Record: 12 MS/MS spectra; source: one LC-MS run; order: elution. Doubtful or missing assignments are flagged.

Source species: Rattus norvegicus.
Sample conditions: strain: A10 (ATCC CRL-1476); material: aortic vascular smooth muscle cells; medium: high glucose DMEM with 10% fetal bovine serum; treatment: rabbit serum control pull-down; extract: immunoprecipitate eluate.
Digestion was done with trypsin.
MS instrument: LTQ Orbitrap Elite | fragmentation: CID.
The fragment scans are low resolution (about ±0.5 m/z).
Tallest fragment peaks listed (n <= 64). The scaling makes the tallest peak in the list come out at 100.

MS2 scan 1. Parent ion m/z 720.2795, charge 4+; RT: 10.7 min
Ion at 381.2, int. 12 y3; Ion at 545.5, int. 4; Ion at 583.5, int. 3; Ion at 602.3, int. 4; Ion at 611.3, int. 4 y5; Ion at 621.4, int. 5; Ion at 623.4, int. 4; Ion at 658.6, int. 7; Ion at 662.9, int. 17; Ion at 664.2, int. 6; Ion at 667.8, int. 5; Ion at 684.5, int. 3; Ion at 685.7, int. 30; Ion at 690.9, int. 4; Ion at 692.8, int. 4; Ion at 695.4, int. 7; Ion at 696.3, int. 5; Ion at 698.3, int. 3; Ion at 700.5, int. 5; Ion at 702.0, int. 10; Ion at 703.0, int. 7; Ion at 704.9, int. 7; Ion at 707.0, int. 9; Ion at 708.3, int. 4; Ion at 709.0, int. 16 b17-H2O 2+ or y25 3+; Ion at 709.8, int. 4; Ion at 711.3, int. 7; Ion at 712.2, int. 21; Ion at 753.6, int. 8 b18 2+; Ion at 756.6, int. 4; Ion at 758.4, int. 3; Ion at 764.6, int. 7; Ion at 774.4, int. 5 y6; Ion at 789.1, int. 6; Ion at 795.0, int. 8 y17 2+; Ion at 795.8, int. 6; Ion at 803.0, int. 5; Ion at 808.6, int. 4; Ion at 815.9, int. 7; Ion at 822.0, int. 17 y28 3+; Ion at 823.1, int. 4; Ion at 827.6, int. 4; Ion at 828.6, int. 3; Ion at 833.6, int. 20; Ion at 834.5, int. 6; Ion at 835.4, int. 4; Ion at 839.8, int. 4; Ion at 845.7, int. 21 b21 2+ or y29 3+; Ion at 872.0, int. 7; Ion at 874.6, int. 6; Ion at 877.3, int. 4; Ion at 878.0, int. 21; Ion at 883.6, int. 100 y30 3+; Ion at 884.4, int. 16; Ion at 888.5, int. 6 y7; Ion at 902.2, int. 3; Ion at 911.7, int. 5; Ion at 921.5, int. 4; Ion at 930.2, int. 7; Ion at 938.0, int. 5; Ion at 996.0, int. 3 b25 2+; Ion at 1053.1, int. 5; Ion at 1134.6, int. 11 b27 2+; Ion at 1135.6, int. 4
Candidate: TENAGDQHGGGGGGGSGAAGGGGGENYDDPHK with a calcium ion in place of two protons (+37.947 Da); the site is not settled
Conf.: fairly high, 90%
Protein match: Heterogeneous nuclear ribonucleoprotein L (Hnrnpl, F1LQ48)

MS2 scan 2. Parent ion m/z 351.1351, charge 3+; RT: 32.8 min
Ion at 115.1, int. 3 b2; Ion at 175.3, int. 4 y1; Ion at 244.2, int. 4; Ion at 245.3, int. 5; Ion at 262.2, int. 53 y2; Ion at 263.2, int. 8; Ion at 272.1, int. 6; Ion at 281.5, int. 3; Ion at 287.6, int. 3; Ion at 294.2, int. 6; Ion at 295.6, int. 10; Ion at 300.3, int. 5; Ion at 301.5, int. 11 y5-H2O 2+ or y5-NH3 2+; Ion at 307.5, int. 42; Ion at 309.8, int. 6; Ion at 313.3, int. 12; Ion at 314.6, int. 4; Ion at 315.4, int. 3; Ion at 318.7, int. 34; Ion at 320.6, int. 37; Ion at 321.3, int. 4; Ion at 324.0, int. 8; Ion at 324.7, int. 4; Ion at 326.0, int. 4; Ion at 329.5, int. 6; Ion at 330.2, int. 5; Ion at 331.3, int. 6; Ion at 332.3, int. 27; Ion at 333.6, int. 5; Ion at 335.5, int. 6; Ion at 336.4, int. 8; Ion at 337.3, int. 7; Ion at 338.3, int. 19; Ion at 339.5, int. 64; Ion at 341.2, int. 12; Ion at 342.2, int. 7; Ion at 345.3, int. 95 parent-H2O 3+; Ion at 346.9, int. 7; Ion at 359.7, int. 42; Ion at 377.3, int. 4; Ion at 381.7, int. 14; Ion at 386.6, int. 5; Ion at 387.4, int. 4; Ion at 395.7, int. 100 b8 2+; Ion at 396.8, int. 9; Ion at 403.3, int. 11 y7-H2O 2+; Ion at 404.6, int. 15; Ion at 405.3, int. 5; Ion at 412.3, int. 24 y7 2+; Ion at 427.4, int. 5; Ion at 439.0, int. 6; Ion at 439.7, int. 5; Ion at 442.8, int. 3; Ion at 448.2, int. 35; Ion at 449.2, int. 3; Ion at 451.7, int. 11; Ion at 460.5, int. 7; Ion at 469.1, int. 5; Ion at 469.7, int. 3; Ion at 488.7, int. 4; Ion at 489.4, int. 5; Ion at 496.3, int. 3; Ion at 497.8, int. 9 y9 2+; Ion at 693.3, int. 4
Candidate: GGNFGFGDSR with a calcium ion in place of two protons (+37.947 Da) (unlocalised)
Conf.: fairly high, 90%
Protein match: Heterogeneous nuclear ribonucleoproteins A2/B1 (Hnrnpa2b1, A7VJC2)

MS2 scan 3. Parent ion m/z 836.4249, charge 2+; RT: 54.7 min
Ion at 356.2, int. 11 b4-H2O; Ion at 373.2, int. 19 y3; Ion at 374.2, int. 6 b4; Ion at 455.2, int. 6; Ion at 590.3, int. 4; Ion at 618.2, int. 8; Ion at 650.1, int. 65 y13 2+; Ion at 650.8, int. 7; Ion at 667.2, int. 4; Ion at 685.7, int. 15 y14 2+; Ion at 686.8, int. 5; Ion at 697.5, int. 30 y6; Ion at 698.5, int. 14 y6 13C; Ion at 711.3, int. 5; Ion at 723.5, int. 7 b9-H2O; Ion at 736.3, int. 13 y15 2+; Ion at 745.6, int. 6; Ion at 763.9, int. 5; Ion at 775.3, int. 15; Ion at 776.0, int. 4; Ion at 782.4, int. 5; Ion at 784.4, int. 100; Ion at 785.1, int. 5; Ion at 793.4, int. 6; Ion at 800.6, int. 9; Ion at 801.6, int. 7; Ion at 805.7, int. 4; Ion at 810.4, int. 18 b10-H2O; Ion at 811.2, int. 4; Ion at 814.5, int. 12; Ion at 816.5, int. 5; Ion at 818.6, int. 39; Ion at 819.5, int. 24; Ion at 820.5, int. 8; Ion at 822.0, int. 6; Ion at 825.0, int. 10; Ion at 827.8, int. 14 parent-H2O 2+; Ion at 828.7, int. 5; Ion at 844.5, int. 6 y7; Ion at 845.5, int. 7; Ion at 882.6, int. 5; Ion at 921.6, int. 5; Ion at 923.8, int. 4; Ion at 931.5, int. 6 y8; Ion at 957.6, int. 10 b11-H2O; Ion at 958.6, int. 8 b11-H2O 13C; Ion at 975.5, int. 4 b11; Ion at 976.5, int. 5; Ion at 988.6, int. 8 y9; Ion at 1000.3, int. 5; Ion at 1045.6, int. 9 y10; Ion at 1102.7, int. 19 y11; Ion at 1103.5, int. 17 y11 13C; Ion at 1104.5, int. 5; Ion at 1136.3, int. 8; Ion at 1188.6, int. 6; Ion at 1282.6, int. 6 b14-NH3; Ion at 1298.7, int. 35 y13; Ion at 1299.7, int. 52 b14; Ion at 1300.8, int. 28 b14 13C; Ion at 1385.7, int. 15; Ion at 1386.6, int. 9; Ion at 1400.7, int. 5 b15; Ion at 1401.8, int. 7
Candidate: [Carbamidomethyl]-GSTAPVGGGSFPNITPR
Conf.: medium, 70%

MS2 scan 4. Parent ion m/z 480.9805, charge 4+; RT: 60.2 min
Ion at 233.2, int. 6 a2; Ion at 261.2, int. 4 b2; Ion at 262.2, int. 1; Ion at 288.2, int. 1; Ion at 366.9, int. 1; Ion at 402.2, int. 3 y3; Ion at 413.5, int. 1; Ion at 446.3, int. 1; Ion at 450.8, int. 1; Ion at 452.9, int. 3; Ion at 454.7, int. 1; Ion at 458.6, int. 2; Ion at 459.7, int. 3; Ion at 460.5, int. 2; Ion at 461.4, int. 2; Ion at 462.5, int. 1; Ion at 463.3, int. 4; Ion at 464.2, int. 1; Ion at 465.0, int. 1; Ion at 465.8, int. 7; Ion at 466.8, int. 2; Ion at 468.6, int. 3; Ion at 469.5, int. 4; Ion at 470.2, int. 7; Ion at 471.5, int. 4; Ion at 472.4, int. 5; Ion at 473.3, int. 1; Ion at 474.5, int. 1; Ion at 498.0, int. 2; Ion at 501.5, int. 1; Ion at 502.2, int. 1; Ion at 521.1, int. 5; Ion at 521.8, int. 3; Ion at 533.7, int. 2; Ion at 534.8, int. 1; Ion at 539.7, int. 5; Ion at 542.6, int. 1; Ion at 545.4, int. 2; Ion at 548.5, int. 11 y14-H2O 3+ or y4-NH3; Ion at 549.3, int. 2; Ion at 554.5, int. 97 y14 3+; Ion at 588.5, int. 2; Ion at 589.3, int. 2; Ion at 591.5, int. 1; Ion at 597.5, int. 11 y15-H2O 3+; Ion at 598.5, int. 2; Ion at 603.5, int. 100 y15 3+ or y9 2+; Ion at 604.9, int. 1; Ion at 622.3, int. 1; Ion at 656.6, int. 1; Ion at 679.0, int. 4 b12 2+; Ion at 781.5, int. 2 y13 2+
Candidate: IFVGGIKEDTEEYNLR and a calcium ion in place of two protons (+37.947 Da), position not fixed by the fragments
Conf.: fairly high, 90%

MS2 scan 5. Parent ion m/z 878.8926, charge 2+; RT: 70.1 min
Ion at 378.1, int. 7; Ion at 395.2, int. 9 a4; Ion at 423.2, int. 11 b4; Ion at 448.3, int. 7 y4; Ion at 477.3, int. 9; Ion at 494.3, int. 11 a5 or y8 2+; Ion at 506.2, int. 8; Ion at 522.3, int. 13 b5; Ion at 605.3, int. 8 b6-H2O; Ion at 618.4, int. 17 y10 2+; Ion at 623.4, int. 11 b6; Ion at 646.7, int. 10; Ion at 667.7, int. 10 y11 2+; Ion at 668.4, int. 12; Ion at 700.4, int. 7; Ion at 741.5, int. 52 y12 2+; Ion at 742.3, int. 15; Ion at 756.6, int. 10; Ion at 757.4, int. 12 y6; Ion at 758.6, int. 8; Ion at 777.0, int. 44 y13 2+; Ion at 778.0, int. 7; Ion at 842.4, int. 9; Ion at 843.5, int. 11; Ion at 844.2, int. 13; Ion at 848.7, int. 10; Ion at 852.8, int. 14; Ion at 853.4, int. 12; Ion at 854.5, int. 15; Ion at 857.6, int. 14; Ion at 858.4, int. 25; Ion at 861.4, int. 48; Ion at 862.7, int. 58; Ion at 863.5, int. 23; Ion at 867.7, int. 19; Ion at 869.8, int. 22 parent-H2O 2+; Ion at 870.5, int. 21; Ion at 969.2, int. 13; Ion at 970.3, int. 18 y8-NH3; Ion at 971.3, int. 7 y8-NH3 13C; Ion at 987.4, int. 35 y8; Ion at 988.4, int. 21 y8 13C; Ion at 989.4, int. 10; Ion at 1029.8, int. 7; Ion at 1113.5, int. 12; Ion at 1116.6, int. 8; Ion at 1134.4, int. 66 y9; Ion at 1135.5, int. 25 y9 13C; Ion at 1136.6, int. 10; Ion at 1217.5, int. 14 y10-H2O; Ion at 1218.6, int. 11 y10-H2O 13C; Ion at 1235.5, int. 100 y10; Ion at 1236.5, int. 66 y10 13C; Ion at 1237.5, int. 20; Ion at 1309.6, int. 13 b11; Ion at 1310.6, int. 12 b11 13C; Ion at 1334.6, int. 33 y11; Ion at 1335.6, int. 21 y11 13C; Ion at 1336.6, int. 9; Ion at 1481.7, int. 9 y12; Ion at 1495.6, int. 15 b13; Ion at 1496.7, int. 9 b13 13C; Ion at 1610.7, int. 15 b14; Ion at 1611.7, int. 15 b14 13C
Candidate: GFAFVTFDDH[Carbamidomethyl]DSVDK
Conf.: low, 40%
Competing matches: GFAFVTFDDHD[Carbamidomethyl]SVDK (very low, 15%); GFAFVTFDD[Carbamidomethyl]HDSVDK (very low, 15%)

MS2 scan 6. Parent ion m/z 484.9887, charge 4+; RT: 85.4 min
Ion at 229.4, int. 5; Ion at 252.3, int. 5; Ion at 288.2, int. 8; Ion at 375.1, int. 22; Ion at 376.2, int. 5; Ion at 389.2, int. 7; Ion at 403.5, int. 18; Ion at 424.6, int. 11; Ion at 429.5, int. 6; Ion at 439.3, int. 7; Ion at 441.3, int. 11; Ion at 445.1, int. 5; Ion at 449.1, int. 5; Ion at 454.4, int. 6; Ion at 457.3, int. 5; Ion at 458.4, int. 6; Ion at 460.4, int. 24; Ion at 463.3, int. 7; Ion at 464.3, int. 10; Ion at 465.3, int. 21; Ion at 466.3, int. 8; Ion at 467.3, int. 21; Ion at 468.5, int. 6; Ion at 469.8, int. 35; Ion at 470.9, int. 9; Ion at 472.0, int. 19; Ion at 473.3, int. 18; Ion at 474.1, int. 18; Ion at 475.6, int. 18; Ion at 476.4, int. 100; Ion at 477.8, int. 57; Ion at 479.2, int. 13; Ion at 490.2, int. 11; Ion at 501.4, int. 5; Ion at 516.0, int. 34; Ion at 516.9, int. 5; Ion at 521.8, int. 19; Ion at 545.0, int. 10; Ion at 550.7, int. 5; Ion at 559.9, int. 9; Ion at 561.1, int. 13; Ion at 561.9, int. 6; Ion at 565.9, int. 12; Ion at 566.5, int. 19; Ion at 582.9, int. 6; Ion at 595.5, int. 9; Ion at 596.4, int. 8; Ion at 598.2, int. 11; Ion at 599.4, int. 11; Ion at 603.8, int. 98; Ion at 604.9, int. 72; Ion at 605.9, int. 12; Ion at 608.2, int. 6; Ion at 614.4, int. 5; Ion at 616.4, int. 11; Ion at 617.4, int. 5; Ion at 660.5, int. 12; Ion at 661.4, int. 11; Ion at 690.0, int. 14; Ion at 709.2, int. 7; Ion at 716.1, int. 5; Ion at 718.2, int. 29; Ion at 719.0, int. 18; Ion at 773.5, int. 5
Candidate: unassigned

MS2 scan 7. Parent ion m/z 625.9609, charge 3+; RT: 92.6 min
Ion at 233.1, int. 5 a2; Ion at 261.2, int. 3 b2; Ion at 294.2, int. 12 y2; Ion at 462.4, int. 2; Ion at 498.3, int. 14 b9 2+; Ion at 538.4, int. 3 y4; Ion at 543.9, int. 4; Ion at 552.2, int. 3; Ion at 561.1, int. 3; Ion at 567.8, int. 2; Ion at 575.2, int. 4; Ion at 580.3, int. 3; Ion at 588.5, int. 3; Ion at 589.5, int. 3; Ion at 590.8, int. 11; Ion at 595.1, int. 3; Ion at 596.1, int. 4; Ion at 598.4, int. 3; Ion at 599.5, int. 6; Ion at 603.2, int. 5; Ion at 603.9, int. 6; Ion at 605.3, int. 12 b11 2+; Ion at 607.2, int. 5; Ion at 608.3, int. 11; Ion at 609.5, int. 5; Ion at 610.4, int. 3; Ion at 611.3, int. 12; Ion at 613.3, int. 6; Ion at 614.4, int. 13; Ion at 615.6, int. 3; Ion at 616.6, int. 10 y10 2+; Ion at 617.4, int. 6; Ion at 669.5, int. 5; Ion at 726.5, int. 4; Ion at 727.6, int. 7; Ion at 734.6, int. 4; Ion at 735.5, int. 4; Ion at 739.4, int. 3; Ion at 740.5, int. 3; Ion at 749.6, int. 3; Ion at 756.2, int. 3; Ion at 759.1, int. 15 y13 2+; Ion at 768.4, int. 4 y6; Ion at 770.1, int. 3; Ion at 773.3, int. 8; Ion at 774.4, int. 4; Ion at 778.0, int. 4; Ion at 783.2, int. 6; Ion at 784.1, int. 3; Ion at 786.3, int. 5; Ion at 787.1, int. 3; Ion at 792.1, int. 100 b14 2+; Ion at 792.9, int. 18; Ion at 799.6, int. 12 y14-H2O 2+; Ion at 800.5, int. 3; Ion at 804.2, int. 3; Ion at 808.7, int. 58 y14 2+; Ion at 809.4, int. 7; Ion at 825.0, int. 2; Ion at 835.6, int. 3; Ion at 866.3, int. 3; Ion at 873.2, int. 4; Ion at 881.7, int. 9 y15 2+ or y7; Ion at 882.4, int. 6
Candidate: LFVGNLPTDITEEDFK, carrying a calcium ion in place of two protons (+37.947 Da) at an undetermined site
Conf.: fairly high, 90%
Protein match: Paraspeckle component 1 (Pspc1, Q4KLH4)

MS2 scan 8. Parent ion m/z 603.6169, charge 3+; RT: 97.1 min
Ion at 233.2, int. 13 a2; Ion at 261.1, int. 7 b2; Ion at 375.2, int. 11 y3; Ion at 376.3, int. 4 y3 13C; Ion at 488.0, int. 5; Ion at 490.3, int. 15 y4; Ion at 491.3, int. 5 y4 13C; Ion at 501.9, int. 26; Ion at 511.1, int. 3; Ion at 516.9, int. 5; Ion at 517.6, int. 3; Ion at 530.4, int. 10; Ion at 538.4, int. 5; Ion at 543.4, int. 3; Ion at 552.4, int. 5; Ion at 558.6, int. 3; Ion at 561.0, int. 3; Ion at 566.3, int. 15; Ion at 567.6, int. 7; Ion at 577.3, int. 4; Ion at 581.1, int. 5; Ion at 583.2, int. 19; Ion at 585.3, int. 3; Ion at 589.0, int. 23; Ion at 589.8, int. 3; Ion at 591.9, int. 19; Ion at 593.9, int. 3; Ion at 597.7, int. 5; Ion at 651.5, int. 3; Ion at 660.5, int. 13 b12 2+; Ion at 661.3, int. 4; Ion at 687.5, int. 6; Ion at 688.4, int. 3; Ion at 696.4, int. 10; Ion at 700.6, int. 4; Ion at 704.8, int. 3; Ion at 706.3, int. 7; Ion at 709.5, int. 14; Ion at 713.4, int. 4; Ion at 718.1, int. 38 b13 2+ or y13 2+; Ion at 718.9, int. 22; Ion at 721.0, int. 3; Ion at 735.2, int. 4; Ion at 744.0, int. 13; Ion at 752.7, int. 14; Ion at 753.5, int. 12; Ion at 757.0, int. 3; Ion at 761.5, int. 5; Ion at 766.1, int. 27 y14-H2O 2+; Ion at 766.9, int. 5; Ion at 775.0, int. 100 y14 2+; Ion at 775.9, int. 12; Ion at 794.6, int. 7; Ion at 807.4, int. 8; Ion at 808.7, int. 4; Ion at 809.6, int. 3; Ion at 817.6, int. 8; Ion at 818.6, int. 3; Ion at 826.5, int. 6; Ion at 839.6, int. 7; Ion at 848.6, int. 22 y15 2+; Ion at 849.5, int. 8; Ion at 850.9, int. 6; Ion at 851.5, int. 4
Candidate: LFIGGLSFETTDDSLR + a calcium ion in place of two protons (+37.947 Da) (site open)
Conf.: fairly high, 90%

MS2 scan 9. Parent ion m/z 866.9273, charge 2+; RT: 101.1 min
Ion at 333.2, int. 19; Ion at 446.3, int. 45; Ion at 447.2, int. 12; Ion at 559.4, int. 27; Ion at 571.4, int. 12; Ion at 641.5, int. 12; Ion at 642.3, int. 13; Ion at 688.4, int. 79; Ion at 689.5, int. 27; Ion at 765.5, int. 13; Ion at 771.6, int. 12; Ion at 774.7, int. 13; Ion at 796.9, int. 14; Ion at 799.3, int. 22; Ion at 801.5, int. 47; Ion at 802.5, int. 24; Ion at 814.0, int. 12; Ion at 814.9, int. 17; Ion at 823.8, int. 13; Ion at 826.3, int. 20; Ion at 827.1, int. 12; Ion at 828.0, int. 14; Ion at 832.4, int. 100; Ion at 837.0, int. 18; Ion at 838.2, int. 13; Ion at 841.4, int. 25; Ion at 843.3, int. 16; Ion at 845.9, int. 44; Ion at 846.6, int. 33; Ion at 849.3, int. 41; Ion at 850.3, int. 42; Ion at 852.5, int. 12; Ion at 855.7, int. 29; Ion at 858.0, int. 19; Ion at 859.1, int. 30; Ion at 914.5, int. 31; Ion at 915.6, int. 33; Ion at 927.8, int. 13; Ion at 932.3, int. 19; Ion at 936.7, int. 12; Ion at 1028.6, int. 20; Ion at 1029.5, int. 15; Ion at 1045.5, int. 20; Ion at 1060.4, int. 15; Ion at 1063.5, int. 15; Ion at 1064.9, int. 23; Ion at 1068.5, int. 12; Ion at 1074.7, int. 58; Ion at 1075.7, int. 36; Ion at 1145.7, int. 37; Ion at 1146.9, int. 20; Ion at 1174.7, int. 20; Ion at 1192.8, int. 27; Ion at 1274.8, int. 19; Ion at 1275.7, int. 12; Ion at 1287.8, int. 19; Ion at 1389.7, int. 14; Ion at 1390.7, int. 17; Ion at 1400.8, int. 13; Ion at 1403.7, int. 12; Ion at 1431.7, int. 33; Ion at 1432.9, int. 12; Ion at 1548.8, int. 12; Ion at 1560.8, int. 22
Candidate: none found

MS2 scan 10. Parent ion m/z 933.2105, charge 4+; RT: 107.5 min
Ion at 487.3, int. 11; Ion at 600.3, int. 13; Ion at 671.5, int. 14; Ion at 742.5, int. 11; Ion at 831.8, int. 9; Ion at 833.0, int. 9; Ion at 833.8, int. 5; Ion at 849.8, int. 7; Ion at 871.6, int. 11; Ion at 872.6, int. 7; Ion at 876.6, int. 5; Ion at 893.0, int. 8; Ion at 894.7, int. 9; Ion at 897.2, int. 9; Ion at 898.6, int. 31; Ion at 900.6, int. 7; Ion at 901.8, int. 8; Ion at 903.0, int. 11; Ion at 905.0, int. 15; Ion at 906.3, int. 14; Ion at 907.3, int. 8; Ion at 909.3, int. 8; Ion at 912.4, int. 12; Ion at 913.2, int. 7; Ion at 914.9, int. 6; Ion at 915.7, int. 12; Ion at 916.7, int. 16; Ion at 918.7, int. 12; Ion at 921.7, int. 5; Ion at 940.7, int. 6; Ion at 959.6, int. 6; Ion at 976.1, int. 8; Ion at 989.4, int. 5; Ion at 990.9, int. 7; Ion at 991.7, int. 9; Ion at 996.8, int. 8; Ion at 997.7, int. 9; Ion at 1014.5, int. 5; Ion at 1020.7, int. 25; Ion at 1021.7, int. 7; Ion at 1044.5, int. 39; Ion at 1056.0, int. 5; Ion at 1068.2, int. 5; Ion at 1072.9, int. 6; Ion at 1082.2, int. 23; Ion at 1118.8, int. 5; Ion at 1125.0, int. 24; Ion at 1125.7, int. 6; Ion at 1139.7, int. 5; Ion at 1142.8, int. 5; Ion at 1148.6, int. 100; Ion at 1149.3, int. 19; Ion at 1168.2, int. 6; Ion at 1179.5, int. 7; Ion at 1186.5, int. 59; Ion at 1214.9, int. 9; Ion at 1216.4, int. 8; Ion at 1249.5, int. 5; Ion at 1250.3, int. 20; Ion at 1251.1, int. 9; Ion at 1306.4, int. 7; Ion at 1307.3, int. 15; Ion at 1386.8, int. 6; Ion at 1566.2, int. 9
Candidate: unknown

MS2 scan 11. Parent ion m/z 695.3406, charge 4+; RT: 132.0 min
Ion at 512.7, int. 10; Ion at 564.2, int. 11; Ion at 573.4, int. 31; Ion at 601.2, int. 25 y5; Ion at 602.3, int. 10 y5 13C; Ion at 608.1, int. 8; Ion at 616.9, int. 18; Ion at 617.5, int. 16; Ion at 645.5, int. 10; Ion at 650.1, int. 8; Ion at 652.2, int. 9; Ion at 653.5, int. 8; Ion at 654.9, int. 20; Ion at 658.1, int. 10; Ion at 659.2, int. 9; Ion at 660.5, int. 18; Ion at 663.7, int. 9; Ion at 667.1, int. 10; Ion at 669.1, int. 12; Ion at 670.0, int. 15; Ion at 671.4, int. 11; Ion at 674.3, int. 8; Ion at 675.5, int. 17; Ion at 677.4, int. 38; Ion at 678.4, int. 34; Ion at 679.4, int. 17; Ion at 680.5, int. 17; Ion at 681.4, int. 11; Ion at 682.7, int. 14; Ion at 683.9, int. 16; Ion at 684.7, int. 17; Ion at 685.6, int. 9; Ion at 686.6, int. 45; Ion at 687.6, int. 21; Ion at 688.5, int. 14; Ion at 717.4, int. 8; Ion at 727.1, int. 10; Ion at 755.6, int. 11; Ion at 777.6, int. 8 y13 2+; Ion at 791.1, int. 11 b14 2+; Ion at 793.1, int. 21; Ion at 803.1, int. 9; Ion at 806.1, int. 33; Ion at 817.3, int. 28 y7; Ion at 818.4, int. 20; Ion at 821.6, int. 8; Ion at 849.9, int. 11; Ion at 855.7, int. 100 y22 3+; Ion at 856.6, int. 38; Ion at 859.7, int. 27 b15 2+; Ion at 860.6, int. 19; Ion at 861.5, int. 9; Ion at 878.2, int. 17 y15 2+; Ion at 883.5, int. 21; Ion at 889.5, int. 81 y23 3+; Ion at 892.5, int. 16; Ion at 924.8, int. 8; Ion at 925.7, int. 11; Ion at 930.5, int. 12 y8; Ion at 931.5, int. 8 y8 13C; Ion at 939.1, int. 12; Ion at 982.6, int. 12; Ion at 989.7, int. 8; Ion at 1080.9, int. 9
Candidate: ITGMLLEIDNSELLHMLESPESLR plus a potassium ion in place of a proton (+37.956 Da), site not determined
Conf.: low, 40%

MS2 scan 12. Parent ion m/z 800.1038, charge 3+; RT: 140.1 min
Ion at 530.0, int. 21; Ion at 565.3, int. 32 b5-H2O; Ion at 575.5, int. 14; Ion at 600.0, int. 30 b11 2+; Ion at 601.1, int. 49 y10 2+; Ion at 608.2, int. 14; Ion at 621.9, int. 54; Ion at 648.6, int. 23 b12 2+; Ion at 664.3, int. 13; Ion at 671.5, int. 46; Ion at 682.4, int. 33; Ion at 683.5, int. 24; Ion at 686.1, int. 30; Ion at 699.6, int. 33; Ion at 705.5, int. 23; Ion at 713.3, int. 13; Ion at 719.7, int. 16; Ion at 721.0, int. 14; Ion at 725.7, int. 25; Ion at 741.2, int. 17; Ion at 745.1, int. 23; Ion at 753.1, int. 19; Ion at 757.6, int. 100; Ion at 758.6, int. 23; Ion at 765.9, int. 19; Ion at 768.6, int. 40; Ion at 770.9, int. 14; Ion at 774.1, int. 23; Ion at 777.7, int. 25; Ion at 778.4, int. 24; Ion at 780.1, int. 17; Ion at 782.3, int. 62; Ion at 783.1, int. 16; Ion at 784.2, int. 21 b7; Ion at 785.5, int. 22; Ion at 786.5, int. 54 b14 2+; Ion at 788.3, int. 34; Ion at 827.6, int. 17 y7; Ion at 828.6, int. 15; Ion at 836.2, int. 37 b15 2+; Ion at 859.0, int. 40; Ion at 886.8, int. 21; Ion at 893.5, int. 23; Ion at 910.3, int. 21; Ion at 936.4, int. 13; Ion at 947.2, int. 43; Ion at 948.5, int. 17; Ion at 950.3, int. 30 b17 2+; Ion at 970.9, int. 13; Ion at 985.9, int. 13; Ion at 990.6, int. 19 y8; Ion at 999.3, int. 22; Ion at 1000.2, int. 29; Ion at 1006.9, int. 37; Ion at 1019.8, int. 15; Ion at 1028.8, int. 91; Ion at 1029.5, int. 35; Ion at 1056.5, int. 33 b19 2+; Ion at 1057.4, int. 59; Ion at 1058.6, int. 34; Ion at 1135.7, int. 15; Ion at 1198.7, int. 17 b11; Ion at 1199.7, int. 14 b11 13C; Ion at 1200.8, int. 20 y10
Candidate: [Carbamidomethyl]-SNVKPNSGELDPLYVVEVLLR
Conf.: medium, 65%